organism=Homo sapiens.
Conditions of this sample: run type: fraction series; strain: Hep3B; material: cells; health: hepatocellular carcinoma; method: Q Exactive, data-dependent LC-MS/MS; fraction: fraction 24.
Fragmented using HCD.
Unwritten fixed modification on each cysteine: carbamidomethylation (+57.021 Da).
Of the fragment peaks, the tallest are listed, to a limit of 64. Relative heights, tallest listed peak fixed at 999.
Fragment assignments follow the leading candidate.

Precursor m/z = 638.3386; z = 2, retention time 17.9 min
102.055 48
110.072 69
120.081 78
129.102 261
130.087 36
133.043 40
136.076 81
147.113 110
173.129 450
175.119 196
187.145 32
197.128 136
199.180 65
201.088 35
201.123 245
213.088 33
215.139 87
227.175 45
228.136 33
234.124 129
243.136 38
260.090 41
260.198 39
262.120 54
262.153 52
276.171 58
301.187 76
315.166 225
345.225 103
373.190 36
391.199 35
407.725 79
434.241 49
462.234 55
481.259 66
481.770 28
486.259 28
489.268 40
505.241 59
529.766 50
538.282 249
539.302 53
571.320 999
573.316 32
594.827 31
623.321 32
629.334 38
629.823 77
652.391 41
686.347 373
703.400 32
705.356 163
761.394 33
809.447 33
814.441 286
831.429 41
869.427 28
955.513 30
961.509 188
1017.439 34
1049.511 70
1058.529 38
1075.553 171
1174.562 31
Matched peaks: 175.119 -> y1 | 345.225 -> y3 | 571.320 -> y5 | 686.347 -> y6 | 814.441 -> y7 | 407.725 -> y7++ | 961.509 -> y8 | 481.259 -> y8++ | 1075.553 -> y9 | 538.282 -> y9++ | 594.827 -> y10++ | 201.123 -> b2 | 315.166 -> b3 | 462.234 -> b4 | 705.356 -> b6 | 1058.529 -> y9-NH3 | 529.766 -> y9-NH3++ | 173.129 -> a2 | 434.241 -> a4 | 629.334 -> parent-H2O++ | 629.823 -> parent-NH3++ | 201.088 -> internal EA | 213.088 -> internal DP | 228.136 -> internal LN | 234.124 -> internal NF-CO | 262.120 -> internal NF | 276.171 -> internal FK | 391.199 -> internal FKD | 505.241 -> internal NFKD | 102.055 -> immonium E | 120.081 -> immonium F
Sequence: SLNFKDPEAVR
How sure: 99%
Mass error: +0.6 ppm
Intensity explained: 72%
Bond coverage: 8 of 10
Protein's organism: Homo sapiens
Order not shown by the fragments: P7-E8, A9-V10